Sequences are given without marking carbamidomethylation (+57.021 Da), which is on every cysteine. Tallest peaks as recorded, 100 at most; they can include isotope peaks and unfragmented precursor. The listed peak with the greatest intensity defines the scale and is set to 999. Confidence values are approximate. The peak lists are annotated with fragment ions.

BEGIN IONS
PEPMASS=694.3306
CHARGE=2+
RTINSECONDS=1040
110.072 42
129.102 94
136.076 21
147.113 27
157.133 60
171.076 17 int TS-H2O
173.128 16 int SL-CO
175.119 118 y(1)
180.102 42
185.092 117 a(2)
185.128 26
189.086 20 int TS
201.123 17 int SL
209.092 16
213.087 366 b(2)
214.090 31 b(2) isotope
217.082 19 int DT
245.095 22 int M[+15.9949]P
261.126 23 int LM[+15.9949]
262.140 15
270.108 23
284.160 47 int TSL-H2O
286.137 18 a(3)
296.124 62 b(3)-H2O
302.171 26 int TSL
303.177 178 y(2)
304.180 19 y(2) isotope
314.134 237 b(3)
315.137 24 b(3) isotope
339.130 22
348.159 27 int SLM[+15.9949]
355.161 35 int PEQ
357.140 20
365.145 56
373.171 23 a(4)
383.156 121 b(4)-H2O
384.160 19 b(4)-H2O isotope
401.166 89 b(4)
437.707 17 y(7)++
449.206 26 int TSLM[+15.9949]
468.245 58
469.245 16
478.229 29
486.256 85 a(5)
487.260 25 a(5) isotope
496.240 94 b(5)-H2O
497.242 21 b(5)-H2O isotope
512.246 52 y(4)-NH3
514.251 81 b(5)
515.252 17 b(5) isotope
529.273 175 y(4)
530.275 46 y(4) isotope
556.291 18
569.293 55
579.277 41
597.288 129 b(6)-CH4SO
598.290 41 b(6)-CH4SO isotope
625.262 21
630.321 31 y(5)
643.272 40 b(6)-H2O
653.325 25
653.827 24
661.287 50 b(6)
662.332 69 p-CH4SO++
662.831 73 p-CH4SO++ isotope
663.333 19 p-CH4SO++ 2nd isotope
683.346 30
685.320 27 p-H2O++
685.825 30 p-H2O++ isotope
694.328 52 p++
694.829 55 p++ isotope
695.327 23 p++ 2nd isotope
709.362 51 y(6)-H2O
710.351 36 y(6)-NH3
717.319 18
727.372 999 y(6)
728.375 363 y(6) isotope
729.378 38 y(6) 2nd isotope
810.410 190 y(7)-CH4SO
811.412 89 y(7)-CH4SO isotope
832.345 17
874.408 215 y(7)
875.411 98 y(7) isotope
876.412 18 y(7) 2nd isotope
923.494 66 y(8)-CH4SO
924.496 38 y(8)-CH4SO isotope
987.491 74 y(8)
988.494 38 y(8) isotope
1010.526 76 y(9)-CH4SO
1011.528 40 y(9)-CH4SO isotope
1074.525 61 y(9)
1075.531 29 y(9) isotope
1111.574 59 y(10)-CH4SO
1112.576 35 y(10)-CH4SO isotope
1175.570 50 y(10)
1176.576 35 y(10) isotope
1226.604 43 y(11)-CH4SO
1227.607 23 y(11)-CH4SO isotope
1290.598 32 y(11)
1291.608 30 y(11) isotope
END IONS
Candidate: PDTSLM[+15.9949]PTPEQR, 99%
Modified residues: oxidation on M6 | Matched intensity: 88% | Bonds covered: 10 of 11 | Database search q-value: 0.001 | From protein: Fe-S oxidoreductase (COPRO5265_1239, B5Y9U8) | Protein positions: 286-297 | Taxon: Coprothermobacter proteolyticus | Observed mass: 1386.647 Da | Termini: one end was not made by the enzyme

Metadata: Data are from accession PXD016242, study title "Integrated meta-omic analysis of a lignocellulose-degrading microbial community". Conditions of this sample: organism: SEM1b microbial consortium (Ruminiclostridium thermocellum, Coprothermobacter proteolyticus, Methanothermobacter thermautotrophicus and others); material: cells from culture; medium: spruce cellulose medium; time: 23 h. Protease: trypsin. Acquisition details: instrument Q Exactive, fragmentation HCD.